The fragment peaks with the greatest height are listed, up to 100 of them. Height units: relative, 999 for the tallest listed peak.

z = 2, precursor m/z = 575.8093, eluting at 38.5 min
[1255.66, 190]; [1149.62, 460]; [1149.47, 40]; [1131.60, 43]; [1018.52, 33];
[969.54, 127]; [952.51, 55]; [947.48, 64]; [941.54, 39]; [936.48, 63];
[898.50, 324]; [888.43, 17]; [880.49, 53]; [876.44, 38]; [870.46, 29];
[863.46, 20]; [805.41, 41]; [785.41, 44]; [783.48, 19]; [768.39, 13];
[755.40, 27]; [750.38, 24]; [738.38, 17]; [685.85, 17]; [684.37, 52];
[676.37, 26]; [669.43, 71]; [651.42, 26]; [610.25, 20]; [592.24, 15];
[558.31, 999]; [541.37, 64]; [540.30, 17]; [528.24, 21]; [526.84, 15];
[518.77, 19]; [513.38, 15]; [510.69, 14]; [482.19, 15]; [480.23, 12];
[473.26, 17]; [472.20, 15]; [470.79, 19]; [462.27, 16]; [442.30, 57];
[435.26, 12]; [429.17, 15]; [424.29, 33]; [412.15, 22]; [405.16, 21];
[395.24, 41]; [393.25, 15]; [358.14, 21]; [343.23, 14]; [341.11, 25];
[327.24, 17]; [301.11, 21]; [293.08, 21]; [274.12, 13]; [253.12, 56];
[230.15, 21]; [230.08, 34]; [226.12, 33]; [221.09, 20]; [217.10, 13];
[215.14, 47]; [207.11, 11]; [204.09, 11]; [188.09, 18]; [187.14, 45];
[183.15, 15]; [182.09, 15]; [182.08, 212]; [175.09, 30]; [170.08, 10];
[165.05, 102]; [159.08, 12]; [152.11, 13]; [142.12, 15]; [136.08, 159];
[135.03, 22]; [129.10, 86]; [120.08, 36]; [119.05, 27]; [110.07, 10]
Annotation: 182.08 (y1 +Y), 253.12 (y2 +A), 482.19 (y4 +ND), 610.25 (y5 +Q), 936.48 (y8 +KVV), 215.14 (b2 +LT), 343.23 (b3 +K), 442.30 (b4 +V), 541.37 (b5 +V), 669.43 (b6 +Q), 783.48 (b7 +N), 898.50 (b8 +D), 969.54 (b9 +A), 592.24 (y5-H2O), 424.29 (b4-H2O), 651.42 (b6-H2O), 880.49 (b8-H2O), 952.51 (b9-NH3), 187.14 (a2), 513.38 (a5), 941.54 (a9), 301.11 (int. NDA), 327.24 (int. KVV), 358.14 (int. QND), 429.17 (int. QNDA), 136.08 (immonium Y)
Peptide: LTKVVQNDAY
Certainty: very high
Close rivals: none
Modifications: none
Precursor mass error: +0.9 ppm
Explained intensity: 34%
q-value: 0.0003
From protein: Polymerase delta-interacting protein 3 (POLDIP3, Q9BY77)
Species: Homo sapiens

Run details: Organism of origin: Homo sapiens. Recorded for this sample: material: primary tumor tissue (colon); clinical group: colorectal adenocarcinoma; extract: HLA class I peptides (W6/32 immunoprecipitation). These peptides were analyzed without prior protease digestion. Spectrometer: Orbitrap Ascend.